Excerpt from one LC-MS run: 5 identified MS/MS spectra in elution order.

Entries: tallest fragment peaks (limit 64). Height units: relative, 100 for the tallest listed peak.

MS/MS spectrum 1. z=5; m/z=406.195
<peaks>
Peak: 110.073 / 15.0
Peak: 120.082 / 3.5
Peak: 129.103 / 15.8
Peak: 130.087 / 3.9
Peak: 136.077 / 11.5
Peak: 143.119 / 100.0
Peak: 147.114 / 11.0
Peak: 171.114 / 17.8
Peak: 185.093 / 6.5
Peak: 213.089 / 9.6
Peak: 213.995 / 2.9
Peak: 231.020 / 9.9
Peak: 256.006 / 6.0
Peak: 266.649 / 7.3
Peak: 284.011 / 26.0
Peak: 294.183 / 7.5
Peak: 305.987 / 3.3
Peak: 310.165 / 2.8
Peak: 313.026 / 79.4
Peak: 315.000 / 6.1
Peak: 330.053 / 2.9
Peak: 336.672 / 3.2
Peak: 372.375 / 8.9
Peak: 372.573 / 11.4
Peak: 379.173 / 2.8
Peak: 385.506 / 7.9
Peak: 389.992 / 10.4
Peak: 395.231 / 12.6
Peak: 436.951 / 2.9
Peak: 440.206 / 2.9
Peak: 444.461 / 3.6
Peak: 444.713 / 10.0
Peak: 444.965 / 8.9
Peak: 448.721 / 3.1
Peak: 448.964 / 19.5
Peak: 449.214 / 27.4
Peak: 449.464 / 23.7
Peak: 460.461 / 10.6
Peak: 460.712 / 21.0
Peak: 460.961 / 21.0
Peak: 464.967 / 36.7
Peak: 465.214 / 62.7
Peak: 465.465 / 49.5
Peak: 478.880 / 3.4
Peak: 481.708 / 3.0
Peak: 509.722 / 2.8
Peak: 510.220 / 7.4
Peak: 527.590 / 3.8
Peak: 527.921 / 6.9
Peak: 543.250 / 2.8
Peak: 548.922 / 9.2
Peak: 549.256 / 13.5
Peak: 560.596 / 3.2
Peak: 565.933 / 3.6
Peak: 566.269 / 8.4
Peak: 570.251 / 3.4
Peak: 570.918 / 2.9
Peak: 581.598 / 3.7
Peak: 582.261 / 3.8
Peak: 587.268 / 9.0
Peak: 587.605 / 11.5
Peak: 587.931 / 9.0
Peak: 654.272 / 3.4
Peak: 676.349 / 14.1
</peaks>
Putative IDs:
* GIPDGHRHM(ox)NGYGSHTFK: 99%
Mods: oxidation on M9
Calculated monoisotopic mass: 2025.9228 Da
Matched intensity: 34%
Protein match: Catalase (CAT, P04040)
Protein positions: 204-221
Observed mass: 2025.939 Da
Fragment annotation: {"110.073": "Imm-H", "120.082": "Imm-F", "129.103": "y1-H2O", "130.087": "y1-NH3", "136.077": "Imm-Y", "143.119": "a2", "147.114": "y1", "171.114": "b2", "266.649": "y4^2+", "294.183": "y2", "310.165": "y5^2+", "395.231": "y3", "440.206": "y8-NH3^2+", "448.721": "y8^2+", "548.922": "y14^3+", "549.256": "y14^3+ M+1", "566.269": "b10^2+", "570.251": "y10-H2O^2+", "587.268": "y15^3+", "587.605": "y15^3+ M+1", "676.349": "y6"}

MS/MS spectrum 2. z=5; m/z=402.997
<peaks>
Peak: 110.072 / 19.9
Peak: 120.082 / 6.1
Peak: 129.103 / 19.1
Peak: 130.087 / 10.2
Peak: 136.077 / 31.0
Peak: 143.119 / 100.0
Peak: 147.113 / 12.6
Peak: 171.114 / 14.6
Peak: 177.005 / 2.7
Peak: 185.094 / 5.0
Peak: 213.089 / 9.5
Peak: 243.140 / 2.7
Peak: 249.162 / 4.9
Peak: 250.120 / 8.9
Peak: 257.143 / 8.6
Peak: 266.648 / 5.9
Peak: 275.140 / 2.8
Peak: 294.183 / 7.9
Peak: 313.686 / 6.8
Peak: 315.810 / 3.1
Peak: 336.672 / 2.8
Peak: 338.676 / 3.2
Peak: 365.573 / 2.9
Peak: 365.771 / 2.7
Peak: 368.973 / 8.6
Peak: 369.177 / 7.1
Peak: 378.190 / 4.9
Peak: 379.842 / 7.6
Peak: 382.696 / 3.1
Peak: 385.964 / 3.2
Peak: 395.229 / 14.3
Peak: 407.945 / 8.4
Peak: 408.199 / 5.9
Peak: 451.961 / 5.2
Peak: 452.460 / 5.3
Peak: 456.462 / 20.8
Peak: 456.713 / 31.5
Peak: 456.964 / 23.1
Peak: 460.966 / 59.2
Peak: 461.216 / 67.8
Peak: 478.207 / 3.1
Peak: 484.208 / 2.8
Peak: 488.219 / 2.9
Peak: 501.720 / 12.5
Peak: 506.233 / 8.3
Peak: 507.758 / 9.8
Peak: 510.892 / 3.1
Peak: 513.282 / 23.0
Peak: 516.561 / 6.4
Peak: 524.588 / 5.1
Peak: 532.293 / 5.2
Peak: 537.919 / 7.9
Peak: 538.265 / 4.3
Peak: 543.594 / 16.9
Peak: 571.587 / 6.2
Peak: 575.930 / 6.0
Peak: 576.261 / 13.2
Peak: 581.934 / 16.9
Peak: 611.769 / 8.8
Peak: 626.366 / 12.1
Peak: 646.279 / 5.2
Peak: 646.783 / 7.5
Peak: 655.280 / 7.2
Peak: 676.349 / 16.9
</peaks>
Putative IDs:
* GIPDGHRHMNGYGSHTFK: 99%
Mods: none
Calculated monoisotopic mass: 2009.9279 Da
Matched intensity: 41%
Protein match: Catalase (CAT, P04040)
Protein positions: 204-221
Observed mass: 2009.949 Da
Fragment annotation: {"110.072": "Imm-H", "120.082": "Imm-F", "129.103": "y1-H2O", "130.087": "y1-NH3", "136.077": "Imm-Y", "143.119": "a2", "147.113": "y1", "171.114": "b2", "266.648": "y4^2+", "294.183": "y2", "338.676": "y6^2+", "368.973": "y16^5+", "369.177": "y16^5+ M+1", "395.229": "y3", "524.588": "y13^3+", "532.293": "y4", "543.594": "y14^3+", "581.934": "y15^3+", "676.349": "y6"}

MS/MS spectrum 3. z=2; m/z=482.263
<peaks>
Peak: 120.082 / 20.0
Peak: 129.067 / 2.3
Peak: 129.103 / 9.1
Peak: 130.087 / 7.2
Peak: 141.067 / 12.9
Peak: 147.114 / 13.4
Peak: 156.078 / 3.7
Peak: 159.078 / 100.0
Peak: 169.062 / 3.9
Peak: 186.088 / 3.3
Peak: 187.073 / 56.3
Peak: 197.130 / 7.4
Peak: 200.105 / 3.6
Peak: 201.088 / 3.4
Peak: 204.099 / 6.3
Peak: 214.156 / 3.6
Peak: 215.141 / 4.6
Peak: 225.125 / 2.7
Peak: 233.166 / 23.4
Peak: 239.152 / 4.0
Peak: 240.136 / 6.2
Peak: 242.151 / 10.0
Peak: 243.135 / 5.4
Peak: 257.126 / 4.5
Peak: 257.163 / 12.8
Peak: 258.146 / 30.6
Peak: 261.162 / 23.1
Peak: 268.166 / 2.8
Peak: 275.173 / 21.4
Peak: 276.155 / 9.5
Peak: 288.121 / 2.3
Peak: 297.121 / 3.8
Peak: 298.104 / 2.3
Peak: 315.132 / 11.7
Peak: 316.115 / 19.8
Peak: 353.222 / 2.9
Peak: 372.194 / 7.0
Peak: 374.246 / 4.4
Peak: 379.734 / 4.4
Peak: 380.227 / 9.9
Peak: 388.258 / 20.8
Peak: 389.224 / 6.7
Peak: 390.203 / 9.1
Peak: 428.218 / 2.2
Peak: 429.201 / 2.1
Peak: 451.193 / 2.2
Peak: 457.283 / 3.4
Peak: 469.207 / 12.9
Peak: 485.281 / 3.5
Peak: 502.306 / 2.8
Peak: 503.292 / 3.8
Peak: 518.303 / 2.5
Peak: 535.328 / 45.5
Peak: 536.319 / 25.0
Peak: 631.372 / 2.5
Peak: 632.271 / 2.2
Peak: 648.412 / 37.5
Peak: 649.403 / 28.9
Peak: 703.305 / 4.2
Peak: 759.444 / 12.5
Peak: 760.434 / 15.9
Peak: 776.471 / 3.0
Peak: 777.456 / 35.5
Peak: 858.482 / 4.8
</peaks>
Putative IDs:
* DAQ(deam)IFIQK: 98%
Mods: deamidation on Q3
Calculated monoisotopic mass: 962.5073 Da
Matched intensity: 72%
Protein match: Catalase (CAT, P04040)
Protein positions: 469-476
Observed mass: 962.511 Da
Fragment annotation: {"120.082": "Imm-F", "129.103": "y1-H2O", "130.087": "y1-NH3", "147.114": "y1", "159.078": "a2", "169.062": "b2-H2O", "187.073": "b2", "201.088": "internal AQ(deam)", "214.156": "internal IQ-CO", "215.141": "internal Q(deam)I-CO", "233.166": "internal IF-CO", "242.151": "internal IQ", "243.135": "internal Q(deam)I", "257.163": "y2-H2O", "258.146": "y2-NH3", "261.162": "internal IF", "268.166": "y4^2+", "275.173": "y2", "288.121": "a3", "298.104": "b3-H2O", "316.115": "b3", "374.246": "internal IFI", "388.258": "y3", "389.224": "internal FIQ", "390.203": "internal Q(deam)IF", "429.201": "b4", "502.306": "internal IFIQ", "503.292": "internal Q(deam)IFI", "518.303": "y4-NH3", "535.328": "y4", "648.412": "y5", "760.434": "y6-NH3", "777.456": "y6"}

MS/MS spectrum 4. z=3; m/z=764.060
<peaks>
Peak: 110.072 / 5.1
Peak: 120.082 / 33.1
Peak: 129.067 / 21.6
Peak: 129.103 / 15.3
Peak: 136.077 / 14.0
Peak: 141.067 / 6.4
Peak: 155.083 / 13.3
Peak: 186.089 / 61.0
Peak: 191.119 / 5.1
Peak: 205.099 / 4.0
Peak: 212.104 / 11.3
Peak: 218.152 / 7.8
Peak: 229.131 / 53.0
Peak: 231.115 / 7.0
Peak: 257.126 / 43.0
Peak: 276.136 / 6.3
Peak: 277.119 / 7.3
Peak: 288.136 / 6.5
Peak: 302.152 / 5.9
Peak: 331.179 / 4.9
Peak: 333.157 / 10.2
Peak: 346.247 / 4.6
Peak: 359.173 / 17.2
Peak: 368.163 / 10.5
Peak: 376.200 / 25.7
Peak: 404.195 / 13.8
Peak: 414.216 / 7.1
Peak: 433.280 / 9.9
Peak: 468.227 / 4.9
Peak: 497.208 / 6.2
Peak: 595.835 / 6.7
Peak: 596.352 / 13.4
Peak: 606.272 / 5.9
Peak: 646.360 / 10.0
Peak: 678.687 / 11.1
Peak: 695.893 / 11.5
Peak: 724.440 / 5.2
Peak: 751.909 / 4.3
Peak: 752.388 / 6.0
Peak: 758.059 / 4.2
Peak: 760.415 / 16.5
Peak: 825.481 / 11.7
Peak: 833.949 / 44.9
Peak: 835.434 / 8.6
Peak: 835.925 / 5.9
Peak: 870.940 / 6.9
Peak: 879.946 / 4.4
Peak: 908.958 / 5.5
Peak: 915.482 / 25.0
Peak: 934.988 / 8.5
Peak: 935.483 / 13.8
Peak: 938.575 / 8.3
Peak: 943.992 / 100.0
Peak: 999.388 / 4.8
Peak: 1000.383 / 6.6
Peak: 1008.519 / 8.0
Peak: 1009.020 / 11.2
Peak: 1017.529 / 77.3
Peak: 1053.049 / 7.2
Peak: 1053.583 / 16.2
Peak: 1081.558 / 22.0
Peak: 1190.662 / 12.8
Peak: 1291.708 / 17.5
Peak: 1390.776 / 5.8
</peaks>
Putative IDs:
* GAGAFGYFEVTHDITKYSKAK: 99%
Mods: none
Calculated monoisotopic mass: 2289.1430 Da
Matched intensity: 81%
Protein match: Catalase (CAT, P04040)
Protein positions: 78-98
Observed mass: 2289.158 Da
Fragment annotation: {"110.072": "Imm-H", "120.082": "Imm-F", "129.067": "b2", "129.103": "y1-H2O", "136.077": "Imm-Y", "186.089": "b3", "205.099": "internal FG", "218.152": "y2", "229.131": "a4", "257.126": "b4", "276.136": "internal GAF", "277.119": "internal FE", "333.157": "internal GAFG", "346.247": "y3", "368.163": "internal FGY", "376.200": "a5", "404.195": "b5", "433.280": "y4", "497.208": "internal GYFE", "595.835": "y10^2+", "606.272": "b7-H2O", "646.360": "y11^2+", "695.893": "y12^2+", "724.440": "y6", "758.059": "prec-H2O^3+", "760.415": "y13^2+", "825.481": "y7", "833.949": "y14^2+", "915.482": "y15^2+", "934.988": "y16-H2O^2+", "935.483": "y16-NH3^2+", "938.575": "y8", "943.992": "y16^2+", "1008.519": "y17-H2O^2+", "1009.020": "y17-NH3^2+", "1017.529": "y17^2+", "1053.049": "y18^2+", "1081.558": "y19^2+", "1190.662": "y10", "1291.708": "y11", "1390.776": "y12"}

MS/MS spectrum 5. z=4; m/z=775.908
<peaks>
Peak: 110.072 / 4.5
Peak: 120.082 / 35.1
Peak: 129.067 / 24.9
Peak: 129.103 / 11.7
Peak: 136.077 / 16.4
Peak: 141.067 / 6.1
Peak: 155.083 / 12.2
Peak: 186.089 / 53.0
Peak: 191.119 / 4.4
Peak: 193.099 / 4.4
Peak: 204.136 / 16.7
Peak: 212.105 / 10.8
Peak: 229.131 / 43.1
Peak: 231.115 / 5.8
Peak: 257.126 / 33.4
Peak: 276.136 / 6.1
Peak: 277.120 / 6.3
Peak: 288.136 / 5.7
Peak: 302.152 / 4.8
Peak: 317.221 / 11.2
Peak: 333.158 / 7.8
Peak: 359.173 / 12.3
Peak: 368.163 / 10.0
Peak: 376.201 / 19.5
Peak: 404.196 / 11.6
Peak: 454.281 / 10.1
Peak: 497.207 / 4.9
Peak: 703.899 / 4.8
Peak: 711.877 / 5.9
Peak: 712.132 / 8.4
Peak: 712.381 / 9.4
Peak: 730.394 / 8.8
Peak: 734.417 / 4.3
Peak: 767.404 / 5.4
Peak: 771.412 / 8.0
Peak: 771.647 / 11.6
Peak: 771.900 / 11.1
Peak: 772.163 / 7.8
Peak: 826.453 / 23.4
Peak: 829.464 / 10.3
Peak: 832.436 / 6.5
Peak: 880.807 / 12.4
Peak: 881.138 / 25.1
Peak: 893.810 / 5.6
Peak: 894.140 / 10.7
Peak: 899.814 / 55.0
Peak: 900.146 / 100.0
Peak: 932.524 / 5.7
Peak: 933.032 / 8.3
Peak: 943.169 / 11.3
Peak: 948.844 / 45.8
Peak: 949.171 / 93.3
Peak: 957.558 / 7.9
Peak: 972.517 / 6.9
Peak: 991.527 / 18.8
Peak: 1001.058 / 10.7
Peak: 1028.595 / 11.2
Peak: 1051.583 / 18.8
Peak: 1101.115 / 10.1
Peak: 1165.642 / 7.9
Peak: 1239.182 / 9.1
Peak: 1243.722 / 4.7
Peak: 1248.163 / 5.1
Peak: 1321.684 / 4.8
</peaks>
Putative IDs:
* GAGAFGYFEVTHDITKYSKAKVFEHIGK: 99%
Mods: none
Calculated monoisotopic mass: 3099.5818 Da
Matched intensity: 86%
Protein match: Catalase (CAT, P04040)
Protein positions: 78-105
Observed mass: 3099.603 Da
Fragment annotation: {"110.072": "Imm-H", "120.082": "Imm-F", "129.067": "b2", "129.103": "y1-H2O", "136.077": "Imm-Y", "186.089": "b3", "204.136": "y2", "229.131": "a4", "257.126": "b4", "276.136": "internal GAF", "277.120": "internal FE", "317.221": "y3", "333.158": "internal GAFG", "368.163": "internal FGY", "376.201": "a5", "404.196": "b5", "454.281": "y4", "497.207": "internal GYFE", "703.899": "y12^2+", "712.381": "y6-H2O", "730.394": "y6", "734.417": "y19^3+", "771.412": "prec-H2O^4+", "771.647": "prec-NH3^4+", "771.900": "prec-NH3^4+ M+1", "826.453": "y21^3+", "829.464": "y7", "880.807": "y22^3+", "881.138": "y22^3+ M+1", "899.814": "y23^3+", "900.146": "y23^3+ M+1", "932.524": "y16^2+", "933.032": "y16^2+ M+1", "948.844": "y24^3+", "949.171": "y24^3+ M+1", "957.558": "y8", "972.517": "y25^3+", "991.527": "y26^3+", "1001.058": "y17^2+", "1028.595": "y9", "1051.583": "y18^2+", "1101.115": "y19^2+", "1165.642": "y20^2+", "1239.182": "y21^2+", "1243.722": "y11"}

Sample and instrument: Organism: Homo sapiens. Digestion protease: trypsin. The data were collected using HCD fragmentation.